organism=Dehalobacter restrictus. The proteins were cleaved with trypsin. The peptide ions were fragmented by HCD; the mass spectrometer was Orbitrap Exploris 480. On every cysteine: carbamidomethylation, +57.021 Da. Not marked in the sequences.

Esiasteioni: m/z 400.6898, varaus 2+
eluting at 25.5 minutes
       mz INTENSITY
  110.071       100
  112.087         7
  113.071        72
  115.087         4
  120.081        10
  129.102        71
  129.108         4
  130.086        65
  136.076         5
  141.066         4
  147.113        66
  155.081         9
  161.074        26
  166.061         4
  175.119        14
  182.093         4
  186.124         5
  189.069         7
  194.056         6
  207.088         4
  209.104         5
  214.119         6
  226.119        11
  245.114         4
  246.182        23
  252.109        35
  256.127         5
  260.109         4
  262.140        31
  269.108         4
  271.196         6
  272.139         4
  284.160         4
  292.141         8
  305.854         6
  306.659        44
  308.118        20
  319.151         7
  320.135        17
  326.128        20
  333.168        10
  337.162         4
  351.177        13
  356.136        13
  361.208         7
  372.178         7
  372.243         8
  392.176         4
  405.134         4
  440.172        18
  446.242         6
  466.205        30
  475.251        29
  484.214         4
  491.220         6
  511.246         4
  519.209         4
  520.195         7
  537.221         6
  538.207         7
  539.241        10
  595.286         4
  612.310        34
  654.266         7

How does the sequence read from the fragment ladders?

The uncharged mass of the precursor at m/z 400.6898 (2+) is 799.365 Da.

The y ions, taken from the C-terminus, build up from water plus a proton (19.018):
y1 147.113: +128.095 = K
y2 262.140: +115.027 = D
y3 361.208: +99.068 = V
y4 475.251: +114.043 = N
y5 612.310: +137.059 = H
MH+ exceeds the last y ion by 188.06, corresponding to a gap that could be G + M, or S + T

b ions in order from the N-terminus, measured from a proton (1.007):
b2 189.069: +188.062 = a gap that could be G + M, or S + T
b3 326.128: +137.059 = H
b4 440.172: +114.044 = N
b5 539.241: +99.069 = V
b6 654.266: +115.025 = D
Gap from the last b ion to MH+ - H2O: 128.10 = K

What the steps support is <188.062>HNVDK; they leave the rest open.

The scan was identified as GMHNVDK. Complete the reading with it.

188.062 Da is GM, whose residues add up to 188.062.
Peptide mass: 799.365 Da (calculated).

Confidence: near certain, 99%
Peak labels: 110.07 imm H, 129.10 y1-H2O, 130.09 y1-NH3, 147.11 y1, 161.07 a2, 186.12 int(NV-CO), 189.07 b2, 214.12 int(NV), 245.11 y2-NH3, 252.11 int(HN), 262.14 y2, 269.11 int(MH), 306.66 y5++, 308.12 b3-H2O, 326.13 b3, 351.18 int(HNV), 361.21 y3, 372.18 y6++, 392.18 prec-NH3++, 440.17 b4, 466.21 int(HNVD), 475.25 y4, 511.25 a5, 539.24 b5, 595.29 y5-NH3, 612.31 y5, 654.27 b6